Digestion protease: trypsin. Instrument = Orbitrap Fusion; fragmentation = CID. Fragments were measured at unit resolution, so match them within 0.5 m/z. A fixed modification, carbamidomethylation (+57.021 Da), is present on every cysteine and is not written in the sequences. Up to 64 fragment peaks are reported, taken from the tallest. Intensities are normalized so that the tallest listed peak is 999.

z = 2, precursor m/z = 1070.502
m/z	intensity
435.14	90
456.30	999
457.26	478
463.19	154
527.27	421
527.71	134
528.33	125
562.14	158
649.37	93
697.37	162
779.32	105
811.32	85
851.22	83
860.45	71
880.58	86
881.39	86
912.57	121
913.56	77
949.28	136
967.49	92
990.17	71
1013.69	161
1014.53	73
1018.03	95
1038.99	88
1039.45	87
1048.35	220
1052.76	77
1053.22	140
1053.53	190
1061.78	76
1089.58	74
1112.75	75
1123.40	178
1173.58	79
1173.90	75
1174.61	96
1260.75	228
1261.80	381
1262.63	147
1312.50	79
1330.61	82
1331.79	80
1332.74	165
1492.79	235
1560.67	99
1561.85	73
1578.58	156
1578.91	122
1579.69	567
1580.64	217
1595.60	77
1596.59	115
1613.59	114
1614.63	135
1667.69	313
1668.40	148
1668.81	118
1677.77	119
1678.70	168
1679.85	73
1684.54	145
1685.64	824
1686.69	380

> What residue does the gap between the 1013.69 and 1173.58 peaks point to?
The gap equals 159.89 and corresponds to cysteine (C) with carbamidomethylation, which has a residue mass of 160.03.

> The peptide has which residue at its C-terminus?
Lysine, i.e. K.

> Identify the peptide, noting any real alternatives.
1. TM[Oxidation]DVVSCASCTTNGLAPLVK, probability 0.99

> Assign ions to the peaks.
a4 = 435.14 | y4 = 456.30 | b4 = 463.19 | y5 = 527.27 | b5 = 562.14 | b6 = 649.37 | y7 = 697.37 | y8 = 811.32 | y9 = 912.57 | y9 13C = 913.56 | b9-18 = 949.28 | b9 = 967.49 | y10 = 1013.69 | y10 13C = 1014.53 | y11 = 1173.58 | y12 = 1260.75 | b12-17 = 1312.50 | y15-18 = 1560.67 | y15-18 13C = 1561.85 | y15 = 1578.58 | b15-18 = 1595.60 | b15-17 = 1596.59 | b15 = 1613.59 | b15 13C = 1614.63 | y16 = 1677.77 | b16 = 1684.54

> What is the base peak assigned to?
The peak at m/z 456.30 is the ion y4, which here means the last 4 residues (PLVK), charge 1+.

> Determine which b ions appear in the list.
b4, b5, b6, b9, b15 and b16.